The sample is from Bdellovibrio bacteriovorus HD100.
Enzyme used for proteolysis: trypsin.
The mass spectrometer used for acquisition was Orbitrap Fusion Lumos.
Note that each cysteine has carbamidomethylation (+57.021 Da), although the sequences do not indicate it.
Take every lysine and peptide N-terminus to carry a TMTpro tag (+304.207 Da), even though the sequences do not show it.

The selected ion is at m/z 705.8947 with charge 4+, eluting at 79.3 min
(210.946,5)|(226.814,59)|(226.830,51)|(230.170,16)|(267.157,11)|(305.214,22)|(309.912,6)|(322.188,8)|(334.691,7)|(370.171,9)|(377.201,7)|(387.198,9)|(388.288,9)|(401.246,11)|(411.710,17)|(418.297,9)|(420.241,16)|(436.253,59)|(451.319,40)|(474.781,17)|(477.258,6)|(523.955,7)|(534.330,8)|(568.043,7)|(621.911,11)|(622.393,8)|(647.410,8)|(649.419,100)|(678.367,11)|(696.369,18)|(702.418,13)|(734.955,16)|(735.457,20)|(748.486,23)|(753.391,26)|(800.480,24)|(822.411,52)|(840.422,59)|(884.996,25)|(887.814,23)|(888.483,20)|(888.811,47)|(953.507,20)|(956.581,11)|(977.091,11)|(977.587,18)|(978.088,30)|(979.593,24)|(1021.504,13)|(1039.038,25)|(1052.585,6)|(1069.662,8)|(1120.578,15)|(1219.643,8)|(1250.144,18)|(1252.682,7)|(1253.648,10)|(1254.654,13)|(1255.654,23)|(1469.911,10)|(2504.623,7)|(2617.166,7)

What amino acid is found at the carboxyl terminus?
K = lysine.

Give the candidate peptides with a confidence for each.
* MPYGSIVGSGENAAILHAVPTK (prob. 0.99)

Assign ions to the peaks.
305.214 is tag ion; 322.188 is internal-LHA; 436.253 is b1; 451.319 is y1; 649.419 is y3; 696.369 is b3; 748.486 is y4; 753.391 is b4; 822.411 is b5-H2O; 840.422 is b5; 884.996 is y15²⁺; 953.507 is b6; 956.581 is y6; 1069.662 is y7; 1253.648 is b10; 1254.654 is b10+i

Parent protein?
Xaa-Pro aminopeptidase (B9G79_11905, A0A1Z3N9S9), residues 198 to 219.

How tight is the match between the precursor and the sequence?
The m/z should be 705.8948 in theory, so the error is -0.1 ppm.

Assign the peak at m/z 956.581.
m/z 956.581, ion y6, the last 6 residues (HAVPTK), charge 1+.

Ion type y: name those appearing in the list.
y1, y3, y4, y6, y7 and y15.